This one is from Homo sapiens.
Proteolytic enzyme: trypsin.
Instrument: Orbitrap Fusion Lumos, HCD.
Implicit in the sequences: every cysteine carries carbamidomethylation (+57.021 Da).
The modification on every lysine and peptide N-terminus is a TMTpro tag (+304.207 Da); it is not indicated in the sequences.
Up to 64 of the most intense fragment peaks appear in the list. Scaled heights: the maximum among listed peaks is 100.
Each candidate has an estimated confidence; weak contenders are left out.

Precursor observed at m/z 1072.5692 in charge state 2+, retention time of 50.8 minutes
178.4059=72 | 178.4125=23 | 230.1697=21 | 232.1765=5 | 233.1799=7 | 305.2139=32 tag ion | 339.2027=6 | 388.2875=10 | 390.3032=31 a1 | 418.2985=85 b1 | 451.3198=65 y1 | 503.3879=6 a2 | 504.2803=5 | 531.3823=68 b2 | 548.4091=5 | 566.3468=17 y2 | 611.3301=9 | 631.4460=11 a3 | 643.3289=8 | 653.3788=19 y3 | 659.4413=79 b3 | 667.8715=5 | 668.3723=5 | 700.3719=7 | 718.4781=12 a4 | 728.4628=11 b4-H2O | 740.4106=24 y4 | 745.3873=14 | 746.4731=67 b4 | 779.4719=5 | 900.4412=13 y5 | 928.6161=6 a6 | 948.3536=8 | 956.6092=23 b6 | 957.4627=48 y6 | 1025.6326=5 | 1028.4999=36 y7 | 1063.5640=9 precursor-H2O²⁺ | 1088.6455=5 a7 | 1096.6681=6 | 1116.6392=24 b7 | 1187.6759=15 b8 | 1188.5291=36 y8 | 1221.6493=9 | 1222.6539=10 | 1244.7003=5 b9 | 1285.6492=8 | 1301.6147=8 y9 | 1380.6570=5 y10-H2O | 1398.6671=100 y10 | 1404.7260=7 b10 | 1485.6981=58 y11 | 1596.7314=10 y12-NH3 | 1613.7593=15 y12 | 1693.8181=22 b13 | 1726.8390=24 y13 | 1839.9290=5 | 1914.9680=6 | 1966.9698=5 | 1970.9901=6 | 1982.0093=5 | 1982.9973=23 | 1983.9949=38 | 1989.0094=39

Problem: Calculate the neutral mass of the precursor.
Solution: Applying (m/z − 1.00728) × 2 yields 2143.124 Da.

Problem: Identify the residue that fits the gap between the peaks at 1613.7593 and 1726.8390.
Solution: Difference 113.0797, in line with leucine or isoleucine (L/I) (residue mass 113.0841).

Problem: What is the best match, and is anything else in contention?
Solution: LLQSPLCAGCSSDK
Certainty: 99%

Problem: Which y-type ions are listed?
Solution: y1, y2, y3, y4, y5, y6, y7, y8, y9, y10, y11, y12 and y13.

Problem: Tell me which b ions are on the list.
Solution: b1, b2, b3, b4, b6, b7, b8, b9, b10 and b13.

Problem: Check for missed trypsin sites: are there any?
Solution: Missed sites: 0.